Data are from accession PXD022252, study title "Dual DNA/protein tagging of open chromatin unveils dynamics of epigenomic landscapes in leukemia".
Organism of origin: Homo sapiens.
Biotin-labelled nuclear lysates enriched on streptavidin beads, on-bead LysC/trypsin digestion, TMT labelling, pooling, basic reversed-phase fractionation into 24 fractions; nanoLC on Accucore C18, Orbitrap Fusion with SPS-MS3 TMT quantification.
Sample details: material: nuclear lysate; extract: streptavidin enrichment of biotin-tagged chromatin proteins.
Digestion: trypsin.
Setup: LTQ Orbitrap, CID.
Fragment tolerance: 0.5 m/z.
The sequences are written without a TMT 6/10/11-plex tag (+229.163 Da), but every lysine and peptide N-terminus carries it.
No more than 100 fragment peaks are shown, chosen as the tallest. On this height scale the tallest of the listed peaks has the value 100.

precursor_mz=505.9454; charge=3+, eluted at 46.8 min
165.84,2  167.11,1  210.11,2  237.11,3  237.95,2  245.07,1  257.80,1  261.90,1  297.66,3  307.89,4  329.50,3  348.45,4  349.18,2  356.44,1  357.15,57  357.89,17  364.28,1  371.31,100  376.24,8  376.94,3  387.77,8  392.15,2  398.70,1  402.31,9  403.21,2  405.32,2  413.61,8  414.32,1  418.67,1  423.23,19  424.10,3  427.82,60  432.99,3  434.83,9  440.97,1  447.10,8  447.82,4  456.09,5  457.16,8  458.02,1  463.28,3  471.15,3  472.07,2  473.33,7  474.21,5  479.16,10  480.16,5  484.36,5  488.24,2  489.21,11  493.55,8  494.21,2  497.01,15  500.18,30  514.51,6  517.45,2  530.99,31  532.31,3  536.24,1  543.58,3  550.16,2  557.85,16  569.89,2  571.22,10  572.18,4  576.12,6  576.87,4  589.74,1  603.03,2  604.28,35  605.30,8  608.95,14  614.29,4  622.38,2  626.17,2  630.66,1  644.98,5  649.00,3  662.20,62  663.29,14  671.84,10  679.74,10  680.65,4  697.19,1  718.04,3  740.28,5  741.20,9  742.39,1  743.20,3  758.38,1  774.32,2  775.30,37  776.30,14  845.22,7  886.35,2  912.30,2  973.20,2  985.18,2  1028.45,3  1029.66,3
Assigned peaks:
371.31,b4++
402.31,y3
403.21,y3 iso1
427.82,b5++
457.16,b2
458.02,b2 iso1
493.55,b6++
500.18,prec-H2O+++
530.99,y4
557.85,b7++
604.28,b3
605.30,b3 iso1
614.29,b8++
662.20,y5
663.29,y5 iso1
671.84,b9++
741.20,b4
742.39,b4 iso1
775.30,y6
776.30,y6 iso1
Ranked matches:
* VQFHLMELNR, probability 0.98
Molecular formula: C65[13C]4H111N18[15N]O17S
Calculated monoisotopic mass: 1514.8231 Da
Backbone bonds with an ion: 8 of 9
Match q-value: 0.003
Residues whose order the peaks leave open: V1-Q2